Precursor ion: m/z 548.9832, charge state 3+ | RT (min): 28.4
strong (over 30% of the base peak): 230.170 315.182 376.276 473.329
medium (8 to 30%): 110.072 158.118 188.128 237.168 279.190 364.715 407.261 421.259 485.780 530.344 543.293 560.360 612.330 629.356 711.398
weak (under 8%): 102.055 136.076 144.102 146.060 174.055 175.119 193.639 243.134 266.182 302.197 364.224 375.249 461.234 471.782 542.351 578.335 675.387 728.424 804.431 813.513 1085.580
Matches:
* (+229.16)-RAGDVLEDSPK(+229.16) - 99%
Modified residues: a TMT 6/10/11-plex tag on the N-terminus and a TMT 6/10/11-plex tag on K11
Elemental formula: C65[13C]8H123N17[15N]2O23
Mass error: +1.8 ppm
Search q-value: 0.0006
From protein: Hepatoma-derived growth factor (Hdgf, P51859)
Location: 157-167
Species: Mus musculus
Neutral mass: 1643.928 Da
Fragment ions:
102.055 → E immonium
193.639 → b1^2
230.170 → intact tag
237.168 → y2^2
243.134 → int. LE
315.182 → b4^2
364.715 → b5^2
376.276 → y1
421.259 → b6^2
473.329 → y2
485.780 → b7^2
542.351 → y3-H2O
543.293 → b8^2
560.360 → y3
612.330 → b4-NH3
629.356 → b4
675.387 → y4
711.398 → b5-NH3
728.424 → b5
804.431 → y5
1085.580 → b8

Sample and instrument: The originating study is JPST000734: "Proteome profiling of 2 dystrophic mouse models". The sample analysed here came from Mus musculus. Proteolysis was carried out with trypsin. Fragmentation was carried out by HCD, with Q Exactive as the instrument.